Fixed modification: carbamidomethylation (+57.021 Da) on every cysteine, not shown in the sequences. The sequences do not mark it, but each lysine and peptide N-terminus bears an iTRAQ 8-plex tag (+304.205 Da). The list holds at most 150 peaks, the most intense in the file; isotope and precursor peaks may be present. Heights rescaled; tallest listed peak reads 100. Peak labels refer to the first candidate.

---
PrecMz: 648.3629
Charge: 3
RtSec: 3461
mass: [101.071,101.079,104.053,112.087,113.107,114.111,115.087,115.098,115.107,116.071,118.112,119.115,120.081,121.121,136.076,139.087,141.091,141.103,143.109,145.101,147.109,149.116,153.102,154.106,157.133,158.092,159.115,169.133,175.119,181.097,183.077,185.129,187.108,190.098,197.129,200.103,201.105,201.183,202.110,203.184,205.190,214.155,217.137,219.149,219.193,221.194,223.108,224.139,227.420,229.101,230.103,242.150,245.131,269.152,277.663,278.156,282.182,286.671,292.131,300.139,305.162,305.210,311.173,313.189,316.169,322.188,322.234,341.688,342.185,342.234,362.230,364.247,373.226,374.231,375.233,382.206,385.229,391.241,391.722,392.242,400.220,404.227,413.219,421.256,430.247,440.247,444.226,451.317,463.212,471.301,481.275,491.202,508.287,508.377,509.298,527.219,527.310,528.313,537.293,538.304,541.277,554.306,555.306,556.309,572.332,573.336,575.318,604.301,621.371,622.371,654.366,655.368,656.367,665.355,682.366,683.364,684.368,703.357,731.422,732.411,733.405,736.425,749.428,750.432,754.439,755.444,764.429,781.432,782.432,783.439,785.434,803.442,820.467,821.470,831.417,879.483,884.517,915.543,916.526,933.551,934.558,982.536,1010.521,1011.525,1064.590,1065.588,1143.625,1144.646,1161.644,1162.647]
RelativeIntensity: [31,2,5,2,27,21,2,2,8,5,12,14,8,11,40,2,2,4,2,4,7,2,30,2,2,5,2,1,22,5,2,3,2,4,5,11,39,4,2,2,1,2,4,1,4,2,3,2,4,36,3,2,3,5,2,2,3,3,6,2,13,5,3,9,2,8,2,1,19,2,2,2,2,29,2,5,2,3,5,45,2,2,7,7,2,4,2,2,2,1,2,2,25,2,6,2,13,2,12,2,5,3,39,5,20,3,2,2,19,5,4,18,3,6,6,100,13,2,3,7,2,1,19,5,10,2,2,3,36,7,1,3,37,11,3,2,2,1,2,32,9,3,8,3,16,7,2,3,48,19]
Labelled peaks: y1 (175.119); y2 (322.188); y3 (421.256); y4 (508.287); y5 (621.371); y6 (749.428); y7 (820.467); y8 (933.551); y9 (1064.590); y10 (1161.644); b1 (392.242); b2 (555.306); b3 (683.364); b4 (782.432); b5 (879.483); b6 (1010.521); y1-NH3 (158.092); y2-NH3 (305.162); y3-NH3 (404.227); y6-H2O (731.422); y6-NH3 (732.411); y7-NH3 (803.442); y8-H2O (915.543); y8-NH3 (916.526); y10-H2O (1143.625); b2-H2O (537.293); b3-H2O (665.355); b4-H2O (764.429); a1 (364.247); a2 (527.310); a3 (655.368); a4 (754.439); a6 (982.536); internal-LA-CO (157.133); internal-VP-CO (169.133); internal-LA (185.129); internal-SV (187.108); internal-VP (197.129); internal-AQ (200.103); internal-PM-CO (201.105); internal-QL-CO (214.155); internal-ML-CO (217.137); internal-PM (229.101); internal-QL (242.150); internal-ML (245.131); internal-YQ (292.131); internal-LAQ (313.189); internal-MLA (316.169); internal-PML (342.185); internal-AQLS (400.220); internal-PMLA (413.219); internal-MLAQ (444.226); internal-PMLAQ (541.277); internal-PMLAQL (654.366); immonium Q (101.071); immonium M (104.053); immonium R-NH3 (112.087); immonium Y (136.076); intact tag (305.210); reporter ion (113.107); reporter ion (114.111); reporter ion (115.107); reporter ion (118.112); reporter ion (119.115); reporter ion (121.121); internal-PM-CO isotope (202.110); internal-PM isotope (230.103); a2 isotope (528.313); b2 isotope (556.309); y5 isotope (622.371); a3 isotope (656.367); b3 isotope (684.368); y6 isotope (750.432); a4 isotope (755.444); b4 isotope (783.439); y7 isotope (821.470); y8 isotope (934.558); b6 isotope (1011.525); y9 isotope (1065.588); y10 isotope (1162.647)
Potential peptides:
#1 SYQVPMLAQLSVFR [confident, 99%]
Modifications: only the fixed ones; Chemical formula: C82[13C]7H143N22[15N]O23S; Cleavages seen: 13 of 13; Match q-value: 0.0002; Observed mass: 1942.067 Da

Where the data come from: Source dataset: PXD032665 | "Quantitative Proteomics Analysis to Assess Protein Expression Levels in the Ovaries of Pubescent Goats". The sample originates from Capra hircus. Recorded for this sample: strain: Anhui white goat; material: ovary; itraq mix: prepubertal and pubertal ovaries. The sample was digested using trypsin. Instrument: Q Exactive HF.